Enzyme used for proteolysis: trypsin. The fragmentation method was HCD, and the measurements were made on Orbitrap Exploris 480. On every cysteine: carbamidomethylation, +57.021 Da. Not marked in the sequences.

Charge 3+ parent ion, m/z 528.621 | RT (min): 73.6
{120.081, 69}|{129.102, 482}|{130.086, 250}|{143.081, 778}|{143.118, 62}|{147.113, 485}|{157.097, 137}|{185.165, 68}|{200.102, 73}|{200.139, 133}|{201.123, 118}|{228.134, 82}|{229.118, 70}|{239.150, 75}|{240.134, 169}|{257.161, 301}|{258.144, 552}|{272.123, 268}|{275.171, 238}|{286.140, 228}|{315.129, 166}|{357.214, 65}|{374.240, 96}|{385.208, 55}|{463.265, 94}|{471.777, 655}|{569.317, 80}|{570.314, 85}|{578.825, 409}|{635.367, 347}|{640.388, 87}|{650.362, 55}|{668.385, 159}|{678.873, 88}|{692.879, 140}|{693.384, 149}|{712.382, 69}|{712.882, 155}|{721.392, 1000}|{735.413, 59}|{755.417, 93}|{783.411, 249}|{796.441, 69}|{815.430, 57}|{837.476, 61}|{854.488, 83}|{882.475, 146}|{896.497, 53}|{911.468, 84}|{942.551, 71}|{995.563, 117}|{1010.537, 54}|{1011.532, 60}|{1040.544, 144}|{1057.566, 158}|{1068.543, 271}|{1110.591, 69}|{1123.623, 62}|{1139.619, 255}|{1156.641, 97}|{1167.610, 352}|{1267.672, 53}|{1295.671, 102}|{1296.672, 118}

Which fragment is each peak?
y1 +K = 147.11; y2 +Q = 275.17; y3 +V = 374.24; y9 = 942.55; y9²⁺ = 471.78; y10 +D = 1057.57; y11 +V = 1156.64; y11²⁺ = 578.83; y12²⁺ +I = 635.37; y13²⁺ +D = 692.88; y14²⁺ +G = 721.39; b1 +(+43.01)-V = 143.08; b2 +G = 200.10; b3 +D = 315.13; y1-H2O = 129.10; y1-NH3 = 130.09; y2-H2O = 257.16; y2-NH3 = 258.14; y3-NH3 = 357.21; y9-NH3²⁺ = 463.27; y10-NH3 = 1040.54; y11-NH3 = 1139.62; y11-NH3²⁺ = 570.31; y14-H2O²⁺ = 712.38; y14-NH3²⁺ = 712.88; internal VQ-CO = 200.14; internal DI-CO = 201.12; internal VQ = 228.13; internal DI = 229.12; internal GDI = 286.14; internal GDIV = 385.21; y13²⁺+i = 693.38

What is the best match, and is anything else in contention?
1. (+43.01)-VGDIVDIRGNGAVQK (0.85)

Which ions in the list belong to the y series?
y1, y2, y3, y9, y10, y11, y12, y13 and y14.

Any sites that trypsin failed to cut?
1, located after R8.

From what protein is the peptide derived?
Large ribosomal subunit protein eL21 (LOC113508567, A0A7E5X4C0), residues 36 to 50.

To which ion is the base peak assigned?
What appears at m/z 721.392 is y14²⁺, namely the last 14 residues (GDIVDIRGNGAVQK), charge 2+.